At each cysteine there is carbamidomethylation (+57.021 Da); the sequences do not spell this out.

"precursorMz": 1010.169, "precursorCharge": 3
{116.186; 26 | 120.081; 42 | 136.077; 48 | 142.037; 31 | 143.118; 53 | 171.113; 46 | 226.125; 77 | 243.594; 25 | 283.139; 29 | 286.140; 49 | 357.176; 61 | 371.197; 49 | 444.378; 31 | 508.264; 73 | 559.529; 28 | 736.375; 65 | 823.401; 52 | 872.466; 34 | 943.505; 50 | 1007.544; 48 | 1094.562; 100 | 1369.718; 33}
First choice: VADALTNAVAHVDDM(+15.99)PNALSALSDLHAH(+15.99)K
How sure: doubtful
Next best: VADALTNAVAHVDDM(+15.99)PNALSALSDLH(+15.99)AHK (doubtful)
The doubt is over which residue is modified.
Precursor neutral mass: 3027.485 Da
Fragment ions (best match):
y10	1094.562
y4	508.264
y6	736.375
b4	357.176
a2	143.118
y7	823.401
b3	286.140
b2	171.113
y2-NH3	283.139

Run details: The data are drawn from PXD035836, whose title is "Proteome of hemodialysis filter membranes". The origin of the sample is Homo sapiens. Recorded for this sample: material: hemodialysis membrane eluate; clinical group: end stage renal disease; treatment: hemodialysis; extract: chaotropic buffer elution; time: day 5; method: Orbitrap Exploris 480 with FAIMS. The digestion used trypsin. Precursor fragmentation: HCD.